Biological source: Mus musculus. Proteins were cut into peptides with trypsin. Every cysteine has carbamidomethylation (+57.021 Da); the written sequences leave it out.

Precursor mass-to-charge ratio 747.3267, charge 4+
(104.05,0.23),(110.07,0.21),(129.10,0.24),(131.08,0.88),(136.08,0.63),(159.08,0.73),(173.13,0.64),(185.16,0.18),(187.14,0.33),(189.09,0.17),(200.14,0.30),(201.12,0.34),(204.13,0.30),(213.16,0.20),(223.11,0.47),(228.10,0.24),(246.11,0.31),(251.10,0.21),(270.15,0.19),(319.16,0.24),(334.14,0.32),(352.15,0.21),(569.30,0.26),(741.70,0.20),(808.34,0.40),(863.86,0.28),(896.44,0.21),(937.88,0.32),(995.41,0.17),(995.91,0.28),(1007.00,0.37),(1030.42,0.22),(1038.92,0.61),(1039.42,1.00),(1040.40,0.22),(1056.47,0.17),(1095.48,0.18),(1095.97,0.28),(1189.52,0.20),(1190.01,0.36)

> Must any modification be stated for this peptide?
Yes, list deamidation on N25.

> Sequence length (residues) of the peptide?
Peptide length = 27 residues.

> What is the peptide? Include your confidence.
1) SASYTVSTISDMQGYSHDCPTEHLN[+0.9840]GK, firm

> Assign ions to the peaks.
imm(M) at 104.05, imm(H) at 110.07, y1-H2O at 129.10, a2 at 131.08, imm(Y) at 136.08, b2 at 159.08, internal TV-CO at 173.13, internal ST at 189.09, internal TV at 201.12, y2 at 204.13, internal SY-CO at 223.11, b3-H2O at 228.10, b3 at 246.11, internal SY at 251.10, y3 at 319.16, internal SYT-H2O at 334.14, internal SYT at 352.15, y5 at 569.30, y14^2+ at 808.34, y15-NH3^2+ at 863.86, y8 at 896.44, y16^2+ at 937.88, y17^2+ at 995.41, y17^2+ isotope at 995.91, y18-NH3^2+ at 1030.42, y18^2+ at 1038.92, y18^2+ isotope at 1039.42, y9 at 1056.47, y19^2+ at 1095.48, y21^2+ at 1189.52